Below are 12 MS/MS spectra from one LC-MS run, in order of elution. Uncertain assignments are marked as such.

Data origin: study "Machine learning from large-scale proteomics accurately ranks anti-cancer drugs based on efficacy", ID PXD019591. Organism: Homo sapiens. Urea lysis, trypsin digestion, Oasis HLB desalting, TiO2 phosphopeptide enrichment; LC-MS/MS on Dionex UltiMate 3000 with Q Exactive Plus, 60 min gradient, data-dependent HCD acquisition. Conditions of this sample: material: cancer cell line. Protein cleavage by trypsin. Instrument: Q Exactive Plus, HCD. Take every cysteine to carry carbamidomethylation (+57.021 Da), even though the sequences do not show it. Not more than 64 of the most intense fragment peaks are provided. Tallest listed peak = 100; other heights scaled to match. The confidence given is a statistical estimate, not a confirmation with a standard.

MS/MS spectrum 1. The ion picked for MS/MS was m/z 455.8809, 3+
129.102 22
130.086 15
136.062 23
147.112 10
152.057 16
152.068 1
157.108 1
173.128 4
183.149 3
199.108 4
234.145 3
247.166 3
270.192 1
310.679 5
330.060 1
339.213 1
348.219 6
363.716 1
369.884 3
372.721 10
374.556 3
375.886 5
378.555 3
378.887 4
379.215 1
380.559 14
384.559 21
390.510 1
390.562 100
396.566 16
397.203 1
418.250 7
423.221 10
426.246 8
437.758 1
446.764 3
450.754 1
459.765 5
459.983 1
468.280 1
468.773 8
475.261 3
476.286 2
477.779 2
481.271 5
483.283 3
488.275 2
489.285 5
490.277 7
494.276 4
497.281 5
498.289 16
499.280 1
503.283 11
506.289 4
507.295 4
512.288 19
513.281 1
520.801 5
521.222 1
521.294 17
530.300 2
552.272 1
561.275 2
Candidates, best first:
  RLSS[+79.9663]LRAS[+79.9663]TSK: 30%
  RLS[+79.9663]SLRAS[+79.9663]TSK: 25%
  RLSS[+79.9663]LRASTS[+79.9663]K: 10%
  RLS[+79.9663]SLRASTS[+79.9663]K: 10%
  something else: 25%
The peaks do not settle the modification site.
Marked peaks for the first candidate:
129.102 y1-H2O
130.086 y1-NH3
147.112 y1
372.721 y7-H3PO4²⁺
423.221 precursor-H3PO4³⁺
426.246 b4-H3PO4
348.219 b6-H3PO4²⁺
234.145 y2
561.275 b10-H3PO4²⁺
270.192 b2
397.203 b6²⁺
339.213 b3-H2O

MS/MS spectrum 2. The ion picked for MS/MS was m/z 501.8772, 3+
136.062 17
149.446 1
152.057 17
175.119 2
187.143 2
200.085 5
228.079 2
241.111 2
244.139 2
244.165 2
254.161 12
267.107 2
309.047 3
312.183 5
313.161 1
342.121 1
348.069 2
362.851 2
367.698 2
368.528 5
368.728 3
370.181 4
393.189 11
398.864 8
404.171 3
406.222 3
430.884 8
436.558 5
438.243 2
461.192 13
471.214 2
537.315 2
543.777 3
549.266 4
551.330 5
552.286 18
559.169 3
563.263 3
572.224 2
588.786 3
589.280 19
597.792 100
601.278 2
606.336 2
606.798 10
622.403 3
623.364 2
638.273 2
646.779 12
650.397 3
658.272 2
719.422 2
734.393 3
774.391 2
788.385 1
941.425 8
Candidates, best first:
  IPRPSVS[+79.9663]QGCS[+79.9663]R: 90%
Formula: C54H96N20O24P2S; Calculated mass: 1502.6102 Da; Taxon: Homo sapiens
Marked peaks:
461.192 y4-H3PO4
646.779 y11-H3PO4²⁺
551.330 b5
404.171 y3-H3PO4
622.403 a6
559.169 y4
650.397 b6
719.422 b7-H3PO4
244.139 y2-H3PO4
175.119 y1

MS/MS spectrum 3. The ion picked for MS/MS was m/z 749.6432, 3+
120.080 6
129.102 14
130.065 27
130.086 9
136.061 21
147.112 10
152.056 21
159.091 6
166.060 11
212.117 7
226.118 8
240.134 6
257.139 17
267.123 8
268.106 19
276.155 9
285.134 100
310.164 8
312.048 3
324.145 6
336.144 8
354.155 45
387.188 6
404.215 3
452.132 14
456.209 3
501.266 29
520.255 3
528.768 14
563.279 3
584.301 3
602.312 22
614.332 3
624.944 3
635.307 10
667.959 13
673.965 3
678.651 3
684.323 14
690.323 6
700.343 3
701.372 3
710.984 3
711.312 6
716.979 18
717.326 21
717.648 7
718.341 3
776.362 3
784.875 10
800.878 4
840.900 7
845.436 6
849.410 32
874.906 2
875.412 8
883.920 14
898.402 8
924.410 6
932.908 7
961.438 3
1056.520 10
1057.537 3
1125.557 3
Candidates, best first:
  FHS[+79.9663]PSTTWS[+79.9663]PNKDTPQEK: 98%
Formula: C92H137N25O37P2; Calculated mass: 2245.9082 Da; Taxon: Homo sapiens
Marked peaks:
285.134 b2
354.155 b3-H3PO4
849.410 y15-H3PO4²⁺
501.266 y4
602.312 y5
716.979 precursor-H3PO4³⁺
257.139 a2
129.102 y1-H2O
528.768 y9²⁺
452.132 b3
147.112 y1
1056.520 y9
130.086 y1-NH3
276.155 y2
267.123 b2-H2O
226.118 internal-PQ
898.402 y15²⁺
932.908 y16-H3PO4²⁺
845.436 y7
387.188 y3-NH3
120.080 immonium F
159.091 immonium W
800.878 y14-H3PO4²⁺
563.279 y10-H3PO4²⁺
584.301 y5-H2O
1125.557 y10-H3PO4
404.215 y3
520.255 y9-NH3²⁺
456.209 internal-TPQE

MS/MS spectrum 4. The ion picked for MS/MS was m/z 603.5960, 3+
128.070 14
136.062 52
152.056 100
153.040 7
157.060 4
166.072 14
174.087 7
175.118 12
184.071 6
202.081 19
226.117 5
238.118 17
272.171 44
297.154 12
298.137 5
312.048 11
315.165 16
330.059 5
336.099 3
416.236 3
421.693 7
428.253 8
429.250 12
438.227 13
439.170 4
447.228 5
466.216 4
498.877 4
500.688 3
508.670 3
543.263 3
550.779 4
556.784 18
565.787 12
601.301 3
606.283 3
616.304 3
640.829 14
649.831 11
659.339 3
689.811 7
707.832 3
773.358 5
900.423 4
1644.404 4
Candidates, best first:
  NSLPAS[+79.9663]PAHQLSSS[+79.9663]PR: 75%
  NSLPASPAHQLS[+79.9663]SS[+79.9663]PR: 10%
  NSLPASPAHQLSS[+79.9663]S[+79.9663]PR: 5%
  something else: 10%
The peaks do not settle the modification site.
Taxon: Homo sapiens
Marked peaks for the first candidate:
272.171 y2
202.081 b2
315.165 b3
297.154 b3-H2O
175.118 y1
174.087 a2
184.071 b2-H2O
298.137 b3-NH3
447.228 y8-H3PO4²⁺
498.877 y13³⁺
439.170 y3

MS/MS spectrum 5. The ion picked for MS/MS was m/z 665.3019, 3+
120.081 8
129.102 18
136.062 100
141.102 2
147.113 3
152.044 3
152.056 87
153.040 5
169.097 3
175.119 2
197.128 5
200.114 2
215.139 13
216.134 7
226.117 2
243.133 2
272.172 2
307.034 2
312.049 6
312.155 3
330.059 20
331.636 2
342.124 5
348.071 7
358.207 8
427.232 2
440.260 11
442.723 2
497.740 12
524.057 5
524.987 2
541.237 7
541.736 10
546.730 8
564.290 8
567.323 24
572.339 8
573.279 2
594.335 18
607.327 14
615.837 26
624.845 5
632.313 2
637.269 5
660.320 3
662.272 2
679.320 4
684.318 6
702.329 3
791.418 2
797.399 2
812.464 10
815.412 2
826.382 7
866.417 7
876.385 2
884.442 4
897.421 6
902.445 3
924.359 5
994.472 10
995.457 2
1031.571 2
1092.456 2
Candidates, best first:
  ELSKEDLSPAFDHS[+79.9663]PNK: 99%
Formula: C83H129N22O33P; Calculated mass: 1992.8830 Da; Taxon: Homo sapiens
Marked peaks:
129.102 y1-H2O
215.139 a2
497.740 y9-H3PO4²⁺
994.472 y9-H3PO4
358.207 y3
120.081 immonium F
546.730 y9²⁺
564.290 y5-H3PO4
826.382 y7-H3PO4
684.318 b6-H2O
897.421 y8-H3PO4
924.359 y7
884.442 b8-H2O
679.320 y6-H3PO4
312.155 b3-H2O
702.329 b6
147.113 y1
902.445 b8
815.412 b7
427.232 y4-H3PO4
1092.456 y9
243.133 b2
797.399 b7-H2O
331.636 y5²⁺
442.723 b8-H2O²⁺
876.385 y15²⁺

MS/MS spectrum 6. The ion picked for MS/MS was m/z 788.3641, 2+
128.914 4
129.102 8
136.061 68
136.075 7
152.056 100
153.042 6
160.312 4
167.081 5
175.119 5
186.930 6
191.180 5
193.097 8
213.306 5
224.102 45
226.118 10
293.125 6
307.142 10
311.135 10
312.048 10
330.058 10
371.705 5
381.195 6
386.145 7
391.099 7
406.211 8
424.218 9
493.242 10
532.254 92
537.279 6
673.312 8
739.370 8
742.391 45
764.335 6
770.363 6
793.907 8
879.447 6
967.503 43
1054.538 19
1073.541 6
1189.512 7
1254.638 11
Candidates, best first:
  S[+79.9663]PGSLSPQPLPQCK: 99%
Formula: C64H107N18O24PS; Calculated mass: 1574.7164 Da; Taxon: Homo sapiens
Marked peaks:
532.254 y4
224.102 b3-H3PO4
742.391 y6
967.503 y8
1054.538 y9
1254.638 y11
226.118 internal-PQ
307.142 y2
311.135 b4-H3PO4
424.218 b5-H3PO4
129.102 y1-H2O
739.370 precursor-H3PO4²⁺
386.145 internal-PQC
391.099 b4-H2O
167.081 b2-H3PO4

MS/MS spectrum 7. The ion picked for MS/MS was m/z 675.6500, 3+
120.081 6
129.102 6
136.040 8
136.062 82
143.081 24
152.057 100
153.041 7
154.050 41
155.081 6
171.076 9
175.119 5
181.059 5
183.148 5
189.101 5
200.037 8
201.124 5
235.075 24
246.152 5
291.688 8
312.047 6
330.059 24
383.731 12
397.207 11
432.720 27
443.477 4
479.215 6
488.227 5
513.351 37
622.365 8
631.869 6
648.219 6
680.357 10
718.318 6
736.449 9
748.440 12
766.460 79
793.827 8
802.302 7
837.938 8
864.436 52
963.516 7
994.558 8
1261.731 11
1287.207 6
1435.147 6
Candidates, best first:
  SM[+15.9949]GTGDTPGLEVPSS[+79.9663]PLRK: 65%
  SM[+15.9949]GTGDTPGLEVPS[+79.9663]SPLRK: 25%
The peaks do not settle the modification site.
Taxon: Homo sapiens
Marked peaks for the first candidate:
766.460 y7-H3PO4
864.436 y7
513.351 y4
432.720 y7²⁺
235.075 b2
383.731 y7-H3PO4²⁺
397.207 internal-PGLE
1261.731 y12-H3PO4
680.357 y5
171.076 b2-CH4SO
291.688 y5-H3PO4²⁺
802.302 b9-H2O
129.102 y1-H2O

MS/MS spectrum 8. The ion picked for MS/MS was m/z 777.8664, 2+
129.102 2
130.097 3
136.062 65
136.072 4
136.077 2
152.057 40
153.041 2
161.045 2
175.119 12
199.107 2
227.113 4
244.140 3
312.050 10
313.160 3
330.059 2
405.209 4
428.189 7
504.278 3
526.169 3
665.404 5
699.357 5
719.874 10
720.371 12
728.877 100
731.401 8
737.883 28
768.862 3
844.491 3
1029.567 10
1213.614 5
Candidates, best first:
  SRS[+79.9663]DNALNLVTER: 98%
Formula: C59H104N21O26P; Calculated mass: 1553.7199 Da; Taxon: Homo sapiens
Marked peaks:
728.877 precursor-H3PO4²⁺
175.119 y1
1029.567 y9
731.401 y6
428.189 b4-H3PO4
1213.614 y11-H3PO4
405.209 y3
227.113 b2-NH3
244.140 b2
526.169 b4
768.862 precursor-H2O²⁺
844.491 y7
313.160 b3-H3PO4
504.278 y4

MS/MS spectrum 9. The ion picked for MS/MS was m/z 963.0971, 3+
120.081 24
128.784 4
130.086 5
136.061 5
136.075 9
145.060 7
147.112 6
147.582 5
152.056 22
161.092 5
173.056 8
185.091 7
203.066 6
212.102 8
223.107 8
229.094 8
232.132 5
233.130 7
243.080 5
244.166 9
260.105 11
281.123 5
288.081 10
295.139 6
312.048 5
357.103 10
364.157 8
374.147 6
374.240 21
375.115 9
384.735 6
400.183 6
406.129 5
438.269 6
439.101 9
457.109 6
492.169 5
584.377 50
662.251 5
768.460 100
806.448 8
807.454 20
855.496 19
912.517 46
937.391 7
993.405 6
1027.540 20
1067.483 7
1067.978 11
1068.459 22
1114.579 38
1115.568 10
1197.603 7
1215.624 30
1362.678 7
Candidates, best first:
  MQNNSSPSIS[+79.9663]PNTSFTSDGSPSPLGGIK: 60%
  MQNNSS[+79.9663]PSISPNTSFTSDGSPSPLGGIK: 15%
  MQNNSSPS[+79.9663]ISPNTSFTSDGSPSPLGGIK: 10%
  something else: 15%
The peaks do not settle the modification site.
Taxon: Homo sapiens
Marked peaks for the first candidate:
768.460 y8
584.377 y6
912.517 y10
1114.579 y12
1215.624 y13
120.081 immonium F
374.240 y4
1027.540 y11
855.496 y9
260.105 b2
244.166 y5²⁺
212.102 internal-PN
173.056 internal-DG
229.094 internal-NN
1362.678 y14
185.091 internal-SP
145.060 internal-GS
1197.603 y13-H2O
384.735 y8²⁺
203.066 internal-SD
400.183 internal-PNTS
374.147 b3
438.269 internal-PLGGI
147.112 y1
130.086 y1-NH3
662.251 b6
243.080 b2-NH3

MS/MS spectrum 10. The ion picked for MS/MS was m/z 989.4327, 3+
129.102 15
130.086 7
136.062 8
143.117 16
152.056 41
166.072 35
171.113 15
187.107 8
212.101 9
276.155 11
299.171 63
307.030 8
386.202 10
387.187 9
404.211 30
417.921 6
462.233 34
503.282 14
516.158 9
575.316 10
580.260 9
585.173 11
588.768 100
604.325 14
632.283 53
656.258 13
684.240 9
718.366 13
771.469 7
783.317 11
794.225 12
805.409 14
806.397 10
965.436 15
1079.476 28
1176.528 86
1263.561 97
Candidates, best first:
  LSPPPEDSPM[+15.9949]SPPPEESPMS[+79.9663]PPPEVSR: 55%
  LSPPPEDSPM[+15.9949]SPPPEESPMSPPPEVS[+79.9663]R: 5%
  something else: 40%
The peaks do not settle the modification site.
Marked peaks for the first candidate:
588.768 y10²⁺
1263.561 y11
1176.528 y10
632.283 y11²⁺
1079.476 y9
580.260 y10-NH3²⁺

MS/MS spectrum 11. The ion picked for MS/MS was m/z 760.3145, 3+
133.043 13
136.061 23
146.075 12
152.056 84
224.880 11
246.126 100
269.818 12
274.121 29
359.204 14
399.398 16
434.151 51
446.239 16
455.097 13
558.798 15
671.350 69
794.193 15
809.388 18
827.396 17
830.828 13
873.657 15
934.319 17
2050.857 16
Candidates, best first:
  CICPSLPYS[+79.9663]PVSS[+79.9663]PQSSPR: 50%
  CICPSLPYS[+79.9663]PVS[+79.9663]SPQSSPR: 10%
  CICPS[+79.9663]LPYSPVSS[+79.9663]PQSSPR: 10%
  CICPSLPY[+79.9663]SPVSS[+79.9663]PQSSPR: 10%
  something else: 20%
The peaks do not settle the modification site.
Taxon: Homo sapiens
Marked peaks for the first candidate:
246.126 a2
671.350 y6
434.151 b3
274.121 b2
827.396 y8-H3PO4
446.239 y4
359.204 y3
133.043 a1

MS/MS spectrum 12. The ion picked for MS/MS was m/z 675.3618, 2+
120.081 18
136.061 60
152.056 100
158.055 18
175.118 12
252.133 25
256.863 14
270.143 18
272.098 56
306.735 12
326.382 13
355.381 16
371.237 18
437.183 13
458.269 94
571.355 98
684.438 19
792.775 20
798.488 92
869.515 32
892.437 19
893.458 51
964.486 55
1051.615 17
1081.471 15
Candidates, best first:
  VTS[+79.9663]LANLISPVR: 85%
  VT[+79.9663]SLANLISPVR: 10%
The peaks do not settle the modification site.
Formula: C56H101N16O20P; Calculated mass: 1348.7116 Da; Taxon: Homo sapiens
Marked peaks for the first candidate:
571.355 y5
458.269 y4
798.488 y7
869.515 y8
684.438 y6
371.237 y3
270.143 b3-H3PO4
1051.615 y10-H3PO4
175.118 y1